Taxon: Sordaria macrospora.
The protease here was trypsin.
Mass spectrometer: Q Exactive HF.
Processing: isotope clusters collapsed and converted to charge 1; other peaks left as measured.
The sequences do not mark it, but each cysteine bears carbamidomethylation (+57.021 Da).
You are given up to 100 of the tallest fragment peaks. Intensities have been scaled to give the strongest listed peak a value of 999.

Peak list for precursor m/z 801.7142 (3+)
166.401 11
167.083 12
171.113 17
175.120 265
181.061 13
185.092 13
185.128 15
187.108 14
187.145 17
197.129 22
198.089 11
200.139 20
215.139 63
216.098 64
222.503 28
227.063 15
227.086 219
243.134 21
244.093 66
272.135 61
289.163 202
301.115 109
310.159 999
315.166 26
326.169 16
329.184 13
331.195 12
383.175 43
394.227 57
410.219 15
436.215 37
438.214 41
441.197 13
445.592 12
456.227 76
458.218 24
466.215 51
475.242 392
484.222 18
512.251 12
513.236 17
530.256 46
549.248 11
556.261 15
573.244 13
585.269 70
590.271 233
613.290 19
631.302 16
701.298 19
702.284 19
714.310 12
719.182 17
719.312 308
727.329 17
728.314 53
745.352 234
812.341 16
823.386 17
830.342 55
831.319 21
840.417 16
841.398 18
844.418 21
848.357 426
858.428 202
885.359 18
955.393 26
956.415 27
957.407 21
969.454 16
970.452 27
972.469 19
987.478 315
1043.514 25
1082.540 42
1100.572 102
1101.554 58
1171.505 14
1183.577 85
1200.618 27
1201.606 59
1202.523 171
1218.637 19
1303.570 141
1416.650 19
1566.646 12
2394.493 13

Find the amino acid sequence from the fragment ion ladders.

For the precursor at m/z 801.7142 in charge state 3+, the neutral mass is 2402.121 Da.

y ladder, starting at 19.018 for water plus a proton, read from the C-terminus:
y1 175.120: +156.102 = R
y2 289.163: +114.043 = N
y3 475.242: +186.079 = W
y4 590.271: +115.029 = D
y5 719.312: +129.041 = E
y6 848.357: +129.045 = E
y7 1202.523: +354.166 = K(+226.08)
y8 1303.570: +101.047 = T
y9 1416.650: +113.080 = L/I
Final y -> MH+: 986.48 = unidentified residues

b fragments, read from the N-terminus, starting with one proton (1.007):
b? 315.166: +314.159 = possibly K + W (order not shown)
b? 530.256: +215.090 = possibly N + T, or Q + S (order not shown)
b? 631.302: +101.046 = T
b? 745.352: +114.050 = N
b? 858.428: +113.076 = L/I
b? 987.478: +129.050 = E
b? 1100.572: +113.094 = L/I
b? 1201.606: +101.034 = T

Partial sequence: [314.159 Da][215.090 Da]TNLELTK[Biotin]EEDWNR. Each L may be isoleucine.

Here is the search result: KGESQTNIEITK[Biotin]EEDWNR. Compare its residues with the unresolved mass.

314.159: KGE, 314.159 by calculation
215.090: SQ, 215.091 by calculation
Calculated mass 2402.117 Da; observed 2402.121 Da.

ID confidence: highly likely, 90%
Peak labels: {"y1": 175.120, "y2": 289.163, "y3": 475.242, "y4": 590.271, "y5": 719.312, "y6": 848.357, "y7": 1202.523, "y8": 1303.570, "y9": 1416.650, "b3": 315.166, "b5": 530.256, "b6": 631.302, "b7": 745.352, "b8": 858.428, "b9": 987.478, "b10": 1100.572, "b11": 1201.606, "y2-NH3": 272.135, "y3-NH3": 458.218, "y4-NH3": 573.244, "y5-H2O": 701.298, "y5-NH3": 702.284, "y6-H2O": 830.342, "y6-NH3": 831.319, "b5-H2O": 512.251, "b5-NH3": 513.236, "b6-H2O": 613.290, "b7-H2O": 727.329, "b7-NH3": 728.314, "b8-H2O": 840.417, "b8-NH3": 841.398, "b9-H2O": 969.454, "b9-NH3": 970.452, "b10-H2O": 1082.540, "b11-H2O": 1183.577, "internal IT-CO": 187.145, "internal IT-H2O": 197.129, "internal SQ-H2O": 198.089, "internal IT": 215.139, "internal SQ": 216.098, "internal IE": 243.134, "internal TNI": 329.184, "internal TK[Biotin]": 456.227, "internal K[Biotin]E-H2O": 466.215, "internal K[Biotin]E": 484.222, "internal TK[Biotin]E": 585.269, "internal TK[Biotin]EE": 714.310}